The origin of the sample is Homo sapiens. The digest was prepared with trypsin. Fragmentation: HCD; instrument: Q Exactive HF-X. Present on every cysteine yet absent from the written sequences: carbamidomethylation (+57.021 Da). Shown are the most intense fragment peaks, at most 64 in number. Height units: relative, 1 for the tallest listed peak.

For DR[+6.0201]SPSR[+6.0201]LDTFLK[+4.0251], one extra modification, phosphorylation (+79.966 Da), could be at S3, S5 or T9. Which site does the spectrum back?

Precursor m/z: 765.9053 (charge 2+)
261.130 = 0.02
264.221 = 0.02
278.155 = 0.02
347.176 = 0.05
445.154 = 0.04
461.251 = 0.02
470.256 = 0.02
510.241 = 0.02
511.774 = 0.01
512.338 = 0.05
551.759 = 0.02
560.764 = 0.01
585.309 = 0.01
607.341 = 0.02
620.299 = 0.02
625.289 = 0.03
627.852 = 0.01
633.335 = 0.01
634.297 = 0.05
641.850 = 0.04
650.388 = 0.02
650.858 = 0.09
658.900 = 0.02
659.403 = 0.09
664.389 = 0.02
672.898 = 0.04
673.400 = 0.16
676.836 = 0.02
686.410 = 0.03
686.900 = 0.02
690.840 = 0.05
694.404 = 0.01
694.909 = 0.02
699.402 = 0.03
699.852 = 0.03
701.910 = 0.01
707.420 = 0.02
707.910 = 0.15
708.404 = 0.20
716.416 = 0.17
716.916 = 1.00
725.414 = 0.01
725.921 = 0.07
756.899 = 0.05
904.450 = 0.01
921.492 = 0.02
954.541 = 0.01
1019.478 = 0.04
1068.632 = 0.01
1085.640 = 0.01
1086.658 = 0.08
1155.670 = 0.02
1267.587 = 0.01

Answer: S3 (DR[+6.0201]S[+79.9663]PSR[+6.0201]LDTFLK[+4.0251]). ion(s): b3 at 445.154 and y9 at 1086.658 | fits: S3 | does not fit: S5. It is S3, and not T9, that fits b3 at 445.154, y4 at 512.338 and y9 at 1086.658.

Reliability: 99%
Assignments: 261.13 b2-NH3; 264.22 y2; 278.16 b2; 347.18 b3-H3PO4; 445.15 b3; 461.25 b8-H3PO4++; 510.24 b8++; 511.77 b9-H3PO4++; 512.34 y4; 551.76 b9-H2O++; 560.76 b9++; 585.31 b10-H3PO4++; 625.29 b10-H2O++; 634.30 b10++; 641.85 b11-H3PO4++; 659.40 y11-H3PO4++; 690.84 b11++; 716.92 prec-H3PO4++; 756.90 prec-H2O++; 904.45 b7; 921.49 b8-H3PO4; 1019.48 b8; 1086.66 y9; 1155.67 y10-H3PO4; 1267.59 b10